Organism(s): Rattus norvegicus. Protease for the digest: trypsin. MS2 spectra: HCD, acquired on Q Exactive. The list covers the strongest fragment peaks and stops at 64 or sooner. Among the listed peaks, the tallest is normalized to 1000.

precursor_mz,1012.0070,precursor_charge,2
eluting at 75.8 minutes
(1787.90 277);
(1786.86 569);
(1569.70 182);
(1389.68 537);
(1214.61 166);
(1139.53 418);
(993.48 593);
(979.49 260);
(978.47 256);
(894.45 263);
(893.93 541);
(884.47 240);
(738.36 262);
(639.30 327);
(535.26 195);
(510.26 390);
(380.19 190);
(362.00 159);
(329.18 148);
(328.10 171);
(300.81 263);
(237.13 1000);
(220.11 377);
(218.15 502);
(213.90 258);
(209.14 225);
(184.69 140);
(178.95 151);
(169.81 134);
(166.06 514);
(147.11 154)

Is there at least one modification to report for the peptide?
Yes, this peptide carries carbamidomethylation on C9.

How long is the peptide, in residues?
It has 18 residues.

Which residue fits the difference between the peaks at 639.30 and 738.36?
Measured gap 99.06 versus residue mass 99.07: a match to valine (V).

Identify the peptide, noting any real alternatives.
VHPNSVHIC(+57.02)AVAVEYEAK (0.99)

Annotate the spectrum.
237.13 = b2; 1786.86 = y16; 893.93 = y16²⁺; 1389.68 = y12; 218.15 = y2; 1139.53 = y10; 510.26 = y4; 639.30 = y5; 738.36 = y6; 979.49 = y9; 884.47 = b8; 209.14 = a2; 535.26 = b5; 1214.61 = b11; 147.11 = y1; 329.18 = y3-H2O

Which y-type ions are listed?
y1, y2, y4, y5, y6, y9, y10, y12 and y16.

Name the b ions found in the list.
b2, b5, b8 and b11.

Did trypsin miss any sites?
No missed cleavages.

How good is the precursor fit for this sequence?
A theoretical m/z of 1012.0069 puts the error at +0.1 ppm.